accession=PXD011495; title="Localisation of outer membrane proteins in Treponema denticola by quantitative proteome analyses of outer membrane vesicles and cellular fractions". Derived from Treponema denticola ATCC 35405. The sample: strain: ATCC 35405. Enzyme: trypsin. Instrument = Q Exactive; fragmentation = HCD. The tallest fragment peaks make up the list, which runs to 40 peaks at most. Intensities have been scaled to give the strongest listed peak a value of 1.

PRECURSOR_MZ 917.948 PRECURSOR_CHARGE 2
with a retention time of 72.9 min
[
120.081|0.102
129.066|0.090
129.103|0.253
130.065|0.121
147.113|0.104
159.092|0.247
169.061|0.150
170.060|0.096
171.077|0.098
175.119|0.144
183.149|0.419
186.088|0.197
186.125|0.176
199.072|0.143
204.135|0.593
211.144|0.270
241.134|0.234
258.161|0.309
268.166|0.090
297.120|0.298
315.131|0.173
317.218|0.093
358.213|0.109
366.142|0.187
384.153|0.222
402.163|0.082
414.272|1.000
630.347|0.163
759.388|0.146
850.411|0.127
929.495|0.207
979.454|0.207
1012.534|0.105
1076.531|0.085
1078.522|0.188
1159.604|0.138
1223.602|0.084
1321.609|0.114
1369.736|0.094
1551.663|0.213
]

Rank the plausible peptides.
{"EGQSPLFM(ox)GLESEPIGK": "almost certain"}

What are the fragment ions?
120.08: immonium F
129.10: y1-H2O
147.11: y1
169.06: b2-H2O
183.15: PL-CO internal
186.09: GQ internal
186.13: y2-H2O
204.14: y2
211.14: PL internal
268.17: PIG internal
297.12: b3-H2O
315.13: b3
317.22: y3
358.21: PLF internal
384.15: b4-H2O
402.16: b4
414.27: y4
630.35: y6
759.39: y7
929.50: y9
1012.53: y10-CH4SO
1076.53: y10
1159.60: y11-CH4SO
1223.60: y11
1369.74: y13-CH4SO
Looks chimeric with: WVDDNEVETFTYYR (2+), giving y1 175.12, y6 850.41, y7 979.45, y8 1078.52, y10 1321.61, y12 1551.66